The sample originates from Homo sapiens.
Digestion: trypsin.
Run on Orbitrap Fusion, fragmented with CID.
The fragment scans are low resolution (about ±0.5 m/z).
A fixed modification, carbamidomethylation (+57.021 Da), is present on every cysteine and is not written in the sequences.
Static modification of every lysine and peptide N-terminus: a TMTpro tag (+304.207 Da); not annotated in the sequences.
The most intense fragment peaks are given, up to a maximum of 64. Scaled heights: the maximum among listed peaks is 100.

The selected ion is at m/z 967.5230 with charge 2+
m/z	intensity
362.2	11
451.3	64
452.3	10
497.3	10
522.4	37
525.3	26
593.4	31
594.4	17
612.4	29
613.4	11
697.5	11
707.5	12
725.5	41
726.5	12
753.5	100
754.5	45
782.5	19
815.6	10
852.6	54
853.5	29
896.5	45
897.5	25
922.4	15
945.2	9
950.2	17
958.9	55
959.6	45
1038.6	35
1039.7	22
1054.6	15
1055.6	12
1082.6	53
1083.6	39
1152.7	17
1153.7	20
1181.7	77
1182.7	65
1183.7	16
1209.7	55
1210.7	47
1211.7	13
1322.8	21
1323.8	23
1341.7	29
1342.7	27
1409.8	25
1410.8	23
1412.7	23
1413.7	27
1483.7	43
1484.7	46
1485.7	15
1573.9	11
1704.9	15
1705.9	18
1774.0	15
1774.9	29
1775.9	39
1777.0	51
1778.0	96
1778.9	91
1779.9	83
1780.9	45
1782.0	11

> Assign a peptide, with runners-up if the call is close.
GYSLGNWVCAAK - high

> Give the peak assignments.
753.5 y4; 1181.7 b8; 1182.7 b8 13C; 451.3 y1; 1209.7 y8; 958.9 precursor-H2O++; 852.6 y5; 1082.6 b7; 1210.7 y8 13C; 1484.7 b11 13C; 896.5 b6; 754.5 y4 13C; 1483.7 b11; 725.5 b4; 1083.6 b7 13C; 522.4 y2; 1038.6 y6; 593.4 y3; 853.5 y5 13C; 612.4 b3; 1341.7 b9; 1342.7 b9 13C; 525.3 b2; 897.5 b6 13C; 1409.8 y10; 1410.8 y10 13C; 1412.7 b10; 1323.8 b9-H2O; 1039.7 y6 13C; 1322.8 y9; 1153.7 a8; 782.5 b5; 1152.7 y7; 1054.6 a7; 707.5 b4-H2O; 726.5 b4 13C; 697.5 a4; 613.4 b3 13C; 362.2 b1; 497.3 a2; 452.3 y1 13C

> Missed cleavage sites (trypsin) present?
None were missed.